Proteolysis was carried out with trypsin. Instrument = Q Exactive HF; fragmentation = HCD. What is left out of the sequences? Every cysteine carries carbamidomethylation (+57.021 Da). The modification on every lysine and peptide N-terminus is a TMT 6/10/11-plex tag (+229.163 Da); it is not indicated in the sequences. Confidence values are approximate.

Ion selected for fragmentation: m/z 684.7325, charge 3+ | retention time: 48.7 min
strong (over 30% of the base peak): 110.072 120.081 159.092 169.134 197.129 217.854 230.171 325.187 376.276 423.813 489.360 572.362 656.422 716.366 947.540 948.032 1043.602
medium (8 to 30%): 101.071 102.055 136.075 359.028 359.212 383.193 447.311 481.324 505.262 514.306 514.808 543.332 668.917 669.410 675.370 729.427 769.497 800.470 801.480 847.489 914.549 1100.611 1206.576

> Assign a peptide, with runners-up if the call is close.
ELEDFVEDLKK
Estimated confidence: confident

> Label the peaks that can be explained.
102.055 [immonium E]; 120.081 [immonium F]; 230.171 [cleaved tag]; 359.212 [b1]; 376.276 [y1]; 423.813 [y3^2+]; 481.324 [y4^2+]; 668.917 [y7^2+]; 716.366 [b4]; 847.489 [y10^2+]; 1206.576 [b8]

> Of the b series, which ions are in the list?
b1, b4 and b8.

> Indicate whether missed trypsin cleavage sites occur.
1 found, after K10.

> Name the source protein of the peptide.
Enhancer trap locus 4 (Etl4, A0A8I6GEH8), residues 779 to 789; number of other genes with the same peptide: 1.

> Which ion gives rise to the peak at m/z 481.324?
m/z 481.324 = y4^2+; the last 4 residues (DLKK), charge 2+.